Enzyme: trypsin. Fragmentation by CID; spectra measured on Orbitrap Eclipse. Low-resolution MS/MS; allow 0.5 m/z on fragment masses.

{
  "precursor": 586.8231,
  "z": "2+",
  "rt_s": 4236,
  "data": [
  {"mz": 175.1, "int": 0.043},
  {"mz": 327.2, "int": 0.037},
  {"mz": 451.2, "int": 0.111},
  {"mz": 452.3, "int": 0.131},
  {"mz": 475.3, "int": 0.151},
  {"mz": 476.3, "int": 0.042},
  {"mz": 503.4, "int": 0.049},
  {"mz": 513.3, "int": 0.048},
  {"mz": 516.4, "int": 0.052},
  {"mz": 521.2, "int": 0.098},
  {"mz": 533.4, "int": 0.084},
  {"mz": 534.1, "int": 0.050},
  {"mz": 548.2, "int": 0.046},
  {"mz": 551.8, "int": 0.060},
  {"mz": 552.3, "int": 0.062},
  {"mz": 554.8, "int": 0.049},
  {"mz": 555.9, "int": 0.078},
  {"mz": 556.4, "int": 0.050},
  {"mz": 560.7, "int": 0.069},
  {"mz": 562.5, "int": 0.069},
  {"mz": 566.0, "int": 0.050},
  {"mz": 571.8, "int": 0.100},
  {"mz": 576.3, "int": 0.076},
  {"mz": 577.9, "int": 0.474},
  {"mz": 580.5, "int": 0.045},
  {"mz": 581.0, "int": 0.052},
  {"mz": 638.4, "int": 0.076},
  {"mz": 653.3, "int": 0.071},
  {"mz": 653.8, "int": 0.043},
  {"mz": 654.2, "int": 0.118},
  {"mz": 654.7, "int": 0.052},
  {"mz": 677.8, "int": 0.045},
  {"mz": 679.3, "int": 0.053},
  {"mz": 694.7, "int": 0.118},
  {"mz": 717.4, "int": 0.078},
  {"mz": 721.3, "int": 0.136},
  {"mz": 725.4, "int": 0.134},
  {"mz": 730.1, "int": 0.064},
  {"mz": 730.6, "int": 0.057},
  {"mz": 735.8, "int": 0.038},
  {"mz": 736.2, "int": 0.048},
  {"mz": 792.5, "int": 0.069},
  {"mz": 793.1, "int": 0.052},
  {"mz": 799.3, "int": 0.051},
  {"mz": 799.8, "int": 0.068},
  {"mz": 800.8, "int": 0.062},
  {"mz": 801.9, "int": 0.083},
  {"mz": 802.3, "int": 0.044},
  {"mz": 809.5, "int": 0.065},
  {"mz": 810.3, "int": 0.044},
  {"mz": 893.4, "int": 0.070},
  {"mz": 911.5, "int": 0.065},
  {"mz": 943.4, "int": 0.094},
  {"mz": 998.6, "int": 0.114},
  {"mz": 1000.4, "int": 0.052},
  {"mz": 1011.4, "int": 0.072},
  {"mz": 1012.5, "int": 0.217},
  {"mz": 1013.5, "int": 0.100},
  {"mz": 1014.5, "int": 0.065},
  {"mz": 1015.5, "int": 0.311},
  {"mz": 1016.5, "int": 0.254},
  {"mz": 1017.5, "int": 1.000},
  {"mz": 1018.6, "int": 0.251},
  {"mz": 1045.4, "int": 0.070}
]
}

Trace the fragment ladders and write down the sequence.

Since the precursor at m/z 586.8231 has charge 2+, its neutral mass is 1171.632 Da.

The b ions, taken from the N-terminus, build up from a proton (1.007):
b1 452.3: +451.3 = F with the terminal +304.21
b(n) 638.4: +186.1 = perhaps W, or A + D, or E + G, or S + V (order unknown)
b(n) 725.4: +87.0 = S
b(n) 911.5: +186.1 = W
b(n) 998.6: +87.1 = S
Interval from the last b ion to the full peptide (MH+ less H2O): 156.0 = R

These steps get as far as (+304.21)-F<gap 186.1>SWSR, leaving the gaps open.

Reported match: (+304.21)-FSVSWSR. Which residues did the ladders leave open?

Gap 186.1 -> SV (186.100)
Peptide mass: 1171.631 Da (calculated).

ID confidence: 0.95
Fragment annotation:
175.1 → y1
721.3 → y6
452.3 → b1
638.4 → b3
725.4 → b4
911.5 → b5
998.6 → b6
521.2 → b2-H2O
893.4 → b5-H2O
577.9 → prec-H2O++